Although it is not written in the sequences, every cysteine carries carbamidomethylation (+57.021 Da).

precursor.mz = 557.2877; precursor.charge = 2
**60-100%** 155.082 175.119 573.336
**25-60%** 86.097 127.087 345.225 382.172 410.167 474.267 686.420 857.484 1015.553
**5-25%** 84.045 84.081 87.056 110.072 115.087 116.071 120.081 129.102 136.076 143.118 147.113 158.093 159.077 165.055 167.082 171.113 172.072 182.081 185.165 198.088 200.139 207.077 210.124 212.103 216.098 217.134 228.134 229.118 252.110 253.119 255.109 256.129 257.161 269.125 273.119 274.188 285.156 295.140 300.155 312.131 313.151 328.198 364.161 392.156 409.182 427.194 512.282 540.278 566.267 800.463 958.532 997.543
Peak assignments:
* 182.081 = y1
* 566.267 = b5
* 136.076 = imm Y
* 87.056 = a1
* 110.072 = imm H
* 252.110 = b2
* 253.119 = y2
Matches:
* NHTNVPVVAY - tentative

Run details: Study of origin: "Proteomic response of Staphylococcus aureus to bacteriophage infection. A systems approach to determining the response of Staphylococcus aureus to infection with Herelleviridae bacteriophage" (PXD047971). Species of origin: Staphylococcus aureus. Recorded for this sample: strain: SA191REV (sequence type 239); material: cells; medium: LB. Protease: trypsin. The measurements were made on Q Exactive HF.